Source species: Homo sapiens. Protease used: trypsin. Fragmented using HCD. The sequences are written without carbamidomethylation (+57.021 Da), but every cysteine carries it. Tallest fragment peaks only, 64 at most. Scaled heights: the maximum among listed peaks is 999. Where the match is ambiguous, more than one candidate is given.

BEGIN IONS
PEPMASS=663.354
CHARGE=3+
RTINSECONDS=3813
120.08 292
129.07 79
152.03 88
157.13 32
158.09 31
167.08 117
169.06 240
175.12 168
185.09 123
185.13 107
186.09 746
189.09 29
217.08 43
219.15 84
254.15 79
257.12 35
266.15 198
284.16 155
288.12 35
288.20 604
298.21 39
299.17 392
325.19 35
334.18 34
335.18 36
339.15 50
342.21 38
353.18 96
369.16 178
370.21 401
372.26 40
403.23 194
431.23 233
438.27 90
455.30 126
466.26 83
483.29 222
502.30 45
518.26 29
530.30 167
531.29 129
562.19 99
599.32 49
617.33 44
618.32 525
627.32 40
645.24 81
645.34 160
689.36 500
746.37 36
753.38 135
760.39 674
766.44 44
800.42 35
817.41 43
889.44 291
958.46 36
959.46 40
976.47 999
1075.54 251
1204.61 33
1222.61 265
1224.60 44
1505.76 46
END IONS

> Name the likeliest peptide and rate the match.
GQIAIPSVFVSEAASQDLR (0.99)

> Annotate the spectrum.
y9+ = 976.47, b2+ = 186.09, y7+ = 760.39, y2+ = 288.20, y5+ = 618.32, y6+ = 689.36, b4+ = 370.21, b3+ = 299.17, immonium F = 120.08, y8+ = 889.44, y11+ = 1222.61, y10+ = 1075.54, b2-NH3+ = 169.06, int PSVF = 431.23, b5+ = 483.29, y4++ = 266.15, y3+ = 403.23, y1+ = 175.12, int PSVFV = 530.30, int PSV = 284.16, y14++ = 753.38, y4+ = 531.29, a5+ = 455.30, int PS = 185.09, int PS-H2O = 167.08, int IA = 185.13, b4-NH3+ = 353.18, b5-NH3+ = 466.26, y14+ = 1505.76, b8+ = 766.44, int SE = 217.08, y9-H2O+ isotope = 959.46, int IAI = 298.21, a4+ = 342.21, y9-H2O+ = 958.46, int SEA = 288.12, int SVF = 334.18, int IA-CO = 157.13, a2+ = 158.09, int SE-CO = 189.09